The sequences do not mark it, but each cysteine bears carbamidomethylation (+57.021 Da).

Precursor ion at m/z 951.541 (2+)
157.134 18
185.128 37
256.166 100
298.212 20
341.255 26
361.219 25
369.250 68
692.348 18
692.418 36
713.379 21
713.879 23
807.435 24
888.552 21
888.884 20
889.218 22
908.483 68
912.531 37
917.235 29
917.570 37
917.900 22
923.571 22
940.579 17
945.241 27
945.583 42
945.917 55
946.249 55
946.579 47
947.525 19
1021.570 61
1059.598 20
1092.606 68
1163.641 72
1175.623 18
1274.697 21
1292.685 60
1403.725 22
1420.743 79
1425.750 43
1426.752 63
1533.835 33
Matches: {"ALALLQEAALTDFALSVR": 0.99}
Calculated mass: 1901.0622 Da | Intensity explained: 52% | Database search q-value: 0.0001 | Taxon: Synechocystis sp.
Marked peaks:
b3	256.166
y13	1420.743
y11	1163.641
b4	369.250
y10	1092.606
y8	908.483
y9	1021.570
y12	1292.685
b2	185.128
y14	1533.835
a4	341.255
y3	361.219
y7	807.435
y13-NH3	1403.725
LAL internal	298.212
a2	157.134

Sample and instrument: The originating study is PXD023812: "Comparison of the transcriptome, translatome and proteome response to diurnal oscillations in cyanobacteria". The origin of the sample is Synechocystis sp. PCC 6803 substr. GT-I. Experimental condition: strain: PCC 6803 substrain GT-I; material: cells; medium: BG-11; setting: turbidostat photobioreactor, artificial day-night light regime, 7% CO2. Digestion: trypsin. Tandem mass spectra were obtained on Q Exactive HF by means of HCD fragmentation.